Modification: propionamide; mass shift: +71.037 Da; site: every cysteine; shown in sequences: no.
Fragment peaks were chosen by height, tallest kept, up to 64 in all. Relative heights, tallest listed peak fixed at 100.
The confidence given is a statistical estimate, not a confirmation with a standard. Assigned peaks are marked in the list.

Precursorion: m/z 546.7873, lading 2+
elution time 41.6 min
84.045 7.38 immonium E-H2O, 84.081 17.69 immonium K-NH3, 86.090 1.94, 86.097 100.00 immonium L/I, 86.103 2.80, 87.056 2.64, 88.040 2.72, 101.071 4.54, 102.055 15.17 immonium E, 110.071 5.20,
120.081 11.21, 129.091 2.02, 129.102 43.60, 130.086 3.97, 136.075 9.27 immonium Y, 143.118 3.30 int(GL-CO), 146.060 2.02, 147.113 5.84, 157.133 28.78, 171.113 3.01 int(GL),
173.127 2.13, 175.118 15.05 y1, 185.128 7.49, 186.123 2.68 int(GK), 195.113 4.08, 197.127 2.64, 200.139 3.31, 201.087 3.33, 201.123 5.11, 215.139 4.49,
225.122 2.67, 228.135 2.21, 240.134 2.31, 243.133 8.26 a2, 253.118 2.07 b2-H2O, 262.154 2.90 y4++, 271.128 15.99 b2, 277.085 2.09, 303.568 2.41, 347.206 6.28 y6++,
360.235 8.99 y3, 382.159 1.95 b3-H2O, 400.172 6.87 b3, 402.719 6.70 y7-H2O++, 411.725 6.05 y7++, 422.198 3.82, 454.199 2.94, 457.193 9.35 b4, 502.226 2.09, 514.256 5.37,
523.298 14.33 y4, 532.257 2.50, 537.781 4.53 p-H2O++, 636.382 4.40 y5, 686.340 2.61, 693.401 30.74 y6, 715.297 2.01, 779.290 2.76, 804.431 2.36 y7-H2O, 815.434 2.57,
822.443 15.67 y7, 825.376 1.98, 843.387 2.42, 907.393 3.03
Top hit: (+27.99)-EIEGLYGKR
Reliability: 80%
Not ruled out: none in contention
Precursor neutral mass: 1091.560 Da

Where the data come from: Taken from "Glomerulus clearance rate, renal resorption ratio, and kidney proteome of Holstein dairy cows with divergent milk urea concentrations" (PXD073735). Species: Bos taurus. The protein sample was treated with trypsin for digestion. Tandem mass spectra were obtained on Q Exactive HF.